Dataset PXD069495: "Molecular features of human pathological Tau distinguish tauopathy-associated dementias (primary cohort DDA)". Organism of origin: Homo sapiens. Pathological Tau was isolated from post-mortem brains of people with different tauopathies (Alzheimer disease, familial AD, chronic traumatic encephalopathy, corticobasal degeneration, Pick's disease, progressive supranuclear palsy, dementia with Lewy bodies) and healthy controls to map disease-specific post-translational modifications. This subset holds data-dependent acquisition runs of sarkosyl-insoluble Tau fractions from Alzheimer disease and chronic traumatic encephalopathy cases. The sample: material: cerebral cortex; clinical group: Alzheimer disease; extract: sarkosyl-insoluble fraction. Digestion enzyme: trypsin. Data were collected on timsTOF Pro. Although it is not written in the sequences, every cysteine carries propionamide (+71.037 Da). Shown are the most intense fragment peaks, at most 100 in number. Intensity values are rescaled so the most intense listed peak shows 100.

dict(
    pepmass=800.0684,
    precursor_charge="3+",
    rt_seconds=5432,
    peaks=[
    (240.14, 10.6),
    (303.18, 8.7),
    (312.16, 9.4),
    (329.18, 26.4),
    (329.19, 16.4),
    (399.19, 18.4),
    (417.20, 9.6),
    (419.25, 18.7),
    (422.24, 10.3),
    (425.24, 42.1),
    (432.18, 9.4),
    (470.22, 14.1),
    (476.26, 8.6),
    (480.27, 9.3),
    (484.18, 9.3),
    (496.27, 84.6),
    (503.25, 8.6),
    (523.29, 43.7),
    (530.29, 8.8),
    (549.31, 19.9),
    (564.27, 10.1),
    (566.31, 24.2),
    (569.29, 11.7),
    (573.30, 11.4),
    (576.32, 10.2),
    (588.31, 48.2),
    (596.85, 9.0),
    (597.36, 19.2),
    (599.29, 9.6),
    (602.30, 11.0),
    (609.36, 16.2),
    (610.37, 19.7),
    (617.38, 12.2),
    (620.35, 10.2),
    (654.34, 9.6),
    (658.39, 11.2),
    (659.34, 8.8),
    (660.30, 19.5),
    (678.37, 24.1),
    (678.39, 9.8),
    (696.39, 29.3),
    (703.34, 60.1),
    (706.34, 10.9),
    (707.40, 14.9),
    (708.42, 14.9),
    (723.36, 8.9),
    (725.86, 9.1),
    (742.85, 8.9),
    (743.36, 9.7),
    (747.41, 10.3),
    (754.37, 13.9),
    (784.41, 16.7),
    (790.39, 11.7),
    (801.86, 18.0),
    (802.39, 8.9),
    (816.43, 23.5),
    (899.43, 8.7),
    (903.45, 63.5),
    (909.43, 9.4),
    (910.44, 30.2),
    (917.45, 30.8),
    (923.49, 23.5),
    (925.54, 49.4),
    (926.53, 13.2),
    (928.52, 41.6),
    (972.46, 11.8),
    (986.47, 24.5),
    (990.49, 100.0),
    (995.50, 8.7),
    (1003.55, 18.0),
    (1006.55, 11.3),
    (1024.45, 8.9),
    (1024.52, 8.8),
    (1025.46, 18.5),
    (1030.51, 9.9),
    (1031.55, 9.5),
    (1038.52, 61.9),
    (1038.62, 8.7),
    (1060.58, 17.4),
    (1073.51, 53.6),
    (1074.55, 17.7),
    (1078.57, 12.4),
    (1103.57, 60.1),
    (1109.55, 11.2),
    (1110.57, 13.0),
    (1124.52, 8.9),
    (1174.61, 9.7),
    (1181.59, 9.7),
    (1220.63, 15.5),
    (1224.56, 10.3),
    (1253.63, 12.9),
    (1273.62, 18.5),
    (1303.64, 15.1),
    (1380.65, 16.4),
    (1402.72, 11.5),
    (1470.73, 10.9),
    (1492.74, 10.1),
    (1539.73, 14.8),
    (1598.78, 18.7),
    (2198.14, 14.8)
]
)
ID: GSLLGCSIDITSAADSEAITFQK (90%)
Elemental formula: C102H168N26O38S; Theoretical neutral mass: 2397.1734 Da; Error: +4.2 ppm; Cleavages seen: 9 of 22; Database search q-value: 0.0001; Source protein: Calpain-2 catalytic subunit (CAPN2, P17655); Protein positions: 235-257; Order not shown by the fragments: G1-C6, S7-D9, T11-A13, S16-E17, A18-I19, F21-K23
Annotation: 240.14 [b(3)-H2O+], 422.24 [y(3)+], 523.29 [y(4)+], 602.30 [b(6)+], 707.40 [y(6)+], 784.41 [b(8)-H2O+], 790.39 [y(15)-NH3++], 899.43 [b(9)-H2O+], 917.45 [b(9)+], 923.49 [y(8)+], 1030.51 [b(10)+], 1038.52 [y(9)+], 1109.55 [y(10)+]